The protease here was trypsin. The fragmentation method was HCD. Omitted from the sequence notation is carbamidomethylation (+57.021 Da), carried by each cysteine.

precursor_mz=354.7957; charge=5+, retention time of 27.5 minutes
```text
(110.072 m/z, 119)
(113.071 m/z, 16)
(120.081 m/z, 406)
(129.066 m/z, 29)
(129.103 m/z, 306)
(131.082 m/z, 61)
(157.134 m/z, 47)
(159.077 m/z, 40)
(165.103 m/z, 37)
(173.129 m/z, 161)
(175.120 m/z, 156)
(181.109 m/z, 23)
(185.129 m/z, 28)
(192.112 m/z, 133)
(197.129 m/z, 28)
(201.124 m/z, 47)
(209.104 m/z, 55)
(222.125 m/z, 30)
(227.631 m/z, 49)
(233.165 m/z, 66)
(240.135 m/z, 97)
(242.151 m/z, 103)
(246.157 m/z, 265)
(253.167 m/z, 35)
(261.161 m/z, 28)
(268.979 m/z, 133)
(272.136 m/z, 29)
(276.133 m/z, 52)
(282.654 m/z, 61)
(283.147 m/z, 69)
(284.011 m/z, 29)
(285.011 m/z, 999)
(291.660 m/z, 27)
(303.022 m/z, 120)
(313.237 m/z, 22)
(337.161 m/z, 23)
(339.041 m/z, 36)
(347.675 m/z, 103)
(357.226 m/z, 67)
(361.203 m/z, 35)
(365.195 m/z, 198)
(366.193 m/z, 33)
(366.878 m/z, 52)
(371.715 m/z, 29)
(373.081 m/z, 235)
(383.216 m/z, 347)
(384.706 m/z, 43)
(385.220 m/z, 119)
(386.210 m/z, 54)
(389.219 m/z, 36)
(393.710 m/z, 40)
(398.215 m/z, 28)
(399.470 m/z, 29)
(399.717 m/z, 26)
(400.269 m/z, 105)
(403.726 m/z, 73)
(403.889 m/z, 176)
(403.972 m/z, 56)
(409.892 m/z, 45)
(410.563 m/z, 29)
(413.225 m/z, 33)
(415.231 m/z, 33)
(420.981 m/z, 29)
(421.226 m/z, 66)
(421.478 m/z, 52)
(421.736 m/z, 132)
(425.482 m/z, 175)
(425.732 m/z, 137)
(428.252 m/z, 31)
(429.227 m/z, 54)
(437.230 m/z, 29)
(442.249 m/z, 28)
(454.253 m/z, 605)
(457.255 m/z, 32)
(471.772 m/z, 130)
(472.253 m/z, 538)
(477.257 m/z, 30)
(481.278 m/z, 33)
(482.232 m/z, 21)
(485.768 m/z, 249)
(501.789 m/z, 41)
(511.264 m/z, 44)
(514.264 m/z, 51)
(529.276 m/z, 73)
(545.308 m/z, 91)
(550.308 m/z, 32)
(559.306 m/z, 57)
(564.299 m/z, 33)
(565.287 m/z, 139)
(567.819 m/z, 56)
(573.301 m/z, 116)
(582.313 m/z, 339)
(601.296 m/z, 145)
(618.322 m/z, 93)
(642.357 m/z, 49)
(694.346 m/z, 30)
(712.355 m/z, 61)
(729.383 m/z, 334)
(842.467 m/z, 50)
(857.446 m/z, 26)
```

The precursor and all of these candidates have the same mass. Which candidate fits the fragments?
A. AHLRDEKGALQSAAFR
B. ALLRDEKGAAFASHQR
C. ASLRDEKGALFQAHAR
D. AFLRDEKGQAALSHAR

Option C, ASLRDEKGALFQAHAR. Matched b and y ion counts: 3 for A, 6 for B, 19 for C and 4 for D.

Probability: 99%
Fragment annotation: 110.072 imm(H), 120.081 imm(F), 129.066 GA internal, 131.082 a2, 157.134 AL-CO internal, 159.077 b2, 173.129 SL-CO internal, 175.120 y1, 181.109 AH-CO internal, 185.129 AL internal, 192.112 y3^2, 201.124 SL internal, 209.104 AH internal, 227.631 y4^2, 233.165 LF-CO internal, 242.151 GAL internal, 246.157 y2, 261.161 LF internal, 272.136 RD internal, 276.133 FQ internal, 283.147 y5-NH3^2, 291.660 y5^2, 337.161 QAH internal, 357.226 SLR internal, 365.195 y6^2, 366.193 y3-NH3, 366.878 y10^3, 383.216 y3, 385.220 LRD internal, 389.219 LFQ internal, 409.892 y11^3, 413.225 y7-NH3^2, 421.736 y7^2, 429.227 b8^2, 437.230 y4-NH3, 454.253 y4, 457.255 y8^2, 472.253 SLRD internal, 477.257 y9-NH3^2, 485.768 y9^2, 514.264 LRDE internal, 529.276 RDEK internal, 565.287 y5-NH3, 582.313 y5, 712.355 y6-NH3, 729.383 y6, 842.467 y7, 857.446 b8